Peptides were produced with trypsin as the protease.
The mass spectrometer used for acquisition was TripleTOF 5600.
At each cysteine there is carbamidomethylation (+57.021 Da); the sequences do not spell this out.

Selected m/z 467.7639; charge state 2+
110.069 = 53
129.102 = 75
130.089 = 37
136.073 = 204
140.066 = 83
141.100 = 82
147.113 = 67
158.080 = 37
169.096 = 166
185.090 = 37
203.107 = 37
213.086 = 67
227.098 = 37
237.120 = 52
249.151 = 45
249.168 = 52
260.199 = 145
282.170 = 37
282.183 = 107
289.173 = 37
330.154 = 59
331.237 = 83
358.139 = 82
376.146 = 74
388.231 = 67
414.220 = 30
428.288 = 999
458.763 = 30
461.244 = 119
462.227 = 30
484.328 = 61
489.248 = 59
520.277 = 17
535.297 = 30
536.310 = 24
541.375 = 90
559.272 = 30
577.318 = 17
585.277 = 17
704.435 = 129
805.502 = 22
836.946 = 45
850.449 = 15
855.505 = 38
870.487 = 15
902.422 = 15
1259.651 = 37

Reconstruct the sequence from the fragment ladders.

Converting the precursor at m/z 467.7639 (2+) to neutral mass gives 933.513 Da.

Reading the y ions from the C-terminus, with water plus a proton (19.018) as the start:
y1 147.113: +128.095 = K
y2 260.199: +113.086 = L/I
y3 331.237: +71.038 = A
y4 428.288: +97.051 = P
y5 541.375: +113.087 = L/I
y6 704.435: +163.060 = Y
y7 805.502: +101.067 = T
From the final y ion to the whole peptide (MH+): 129.02 = E

The matching sequence is ETYIPALK, which has a calculated mass of 933.517 Da. The mass differences alone cannot distinguish L from I.

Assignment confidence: 99%
Annotated peaks:
- 428.288: y4
- 136.073: Imm-Y
- 169.096: internal PA
- 260.199: y2
- 704.435: y6
- 282.183: internal IPA
- 541.375: y5
- 331.237: y3
- 141.100: internal PA-CO
- 129.102: y1-H2O
- 376.146: b3-H2O
- 147.113: y1
- 213.086: b2-H2O
- 489.248: b4-H2O
- 203.107: a2
- 130.089: y1-NH3
- 458.763: prec-H2O 2+
- 805.502: y7